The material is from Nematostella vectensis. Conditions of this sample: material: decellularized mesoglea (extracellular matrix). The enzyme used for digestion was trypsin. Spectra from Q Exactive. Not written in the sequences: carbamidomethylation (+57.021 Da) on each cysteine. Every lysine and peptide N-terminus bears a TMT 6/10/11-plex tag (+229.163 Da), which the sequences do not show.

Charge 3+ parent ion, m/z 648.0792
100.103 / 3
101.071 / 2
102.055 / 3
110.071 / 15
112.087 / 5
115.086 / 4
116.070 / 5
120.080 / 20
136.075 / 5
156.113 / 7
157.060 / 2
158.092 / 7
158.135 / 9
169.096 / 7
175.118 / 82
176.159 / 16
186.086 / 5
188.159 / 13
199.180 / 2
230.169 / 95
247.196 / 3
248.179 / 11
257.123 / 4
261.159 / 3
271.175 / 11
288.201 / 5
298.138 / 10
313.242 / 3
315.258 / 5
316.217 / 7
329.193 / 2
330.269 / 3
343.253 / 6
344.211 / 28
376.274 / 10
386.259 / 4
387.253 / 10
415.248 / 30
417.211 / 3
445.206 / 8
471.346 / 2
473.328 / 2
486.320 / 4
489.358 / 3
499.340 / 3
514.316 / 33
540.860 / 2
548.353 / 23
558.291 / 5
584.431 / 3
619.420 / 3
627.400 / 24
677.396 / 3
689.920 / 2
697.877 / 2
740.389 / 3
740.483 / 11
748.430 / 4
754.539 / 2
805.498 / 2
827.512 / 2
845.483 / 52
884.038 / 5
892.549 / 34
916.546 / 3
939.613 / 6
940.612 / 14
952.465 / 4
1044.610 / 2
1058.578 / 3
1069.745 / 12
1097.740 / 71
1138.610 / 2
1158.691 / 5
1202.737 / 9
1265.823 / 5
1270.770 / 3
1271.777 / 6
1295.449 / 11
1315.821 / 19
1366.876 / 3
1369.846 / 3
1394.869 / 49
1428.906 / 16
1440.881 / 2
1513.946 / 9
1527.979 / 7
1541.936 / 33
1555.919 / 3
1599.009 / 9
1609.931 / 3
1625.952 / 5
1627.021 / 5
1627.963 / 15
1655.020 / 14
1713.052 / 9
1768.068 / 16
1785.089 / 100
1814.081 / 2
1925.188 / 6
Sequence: NAVILKPAEFIIR
Confidence: confident
Molecular formula: C86[13C]8H158N20[15N]2O21; Intensity explained: 64%; Protein match: Calponin-homology (CH) domain-containing protein (NEMVEDRAFT_v1g240553, A7RTE6); Position in protein: 466-478; Measured neutral mass: 1941.216 Da; Order taken from the database: none
Matched peaks:
mz,ion
102.06,Imm-E
112.09,Imm-R-NH3
120.08,Imm-F
158.09,y1-NH3
169.10,int(PA)
175.12,y1
230.17,cleaved tag
261.16,int(FI)
271.18,y2-NH3
288.20,y2
298.14,int(PAE)
316.22,a1
344.21,b1
387.25,a2
415.25,b2
445.21,int(PAEF)
471.35,int(LK)
486.32,a3
514.32,b3
540.86,b6-NH3++
548.35,y4
558.29,int(PAEFI)
584.43,int(ILK)
627.40,b4
677.40,y5
740.48,b5
748.43,y6
845.48,y7
1069.75,a6
1097.74,b6
1202.74,y8
1265.82,b8
1315.82,y9
1366.88,a9
1394.87,b9
1428.91,y10
1513.95,a10
1527.98,y11
1541.94,b10
1599.01,y12
1627.02,a11
1655.02,b11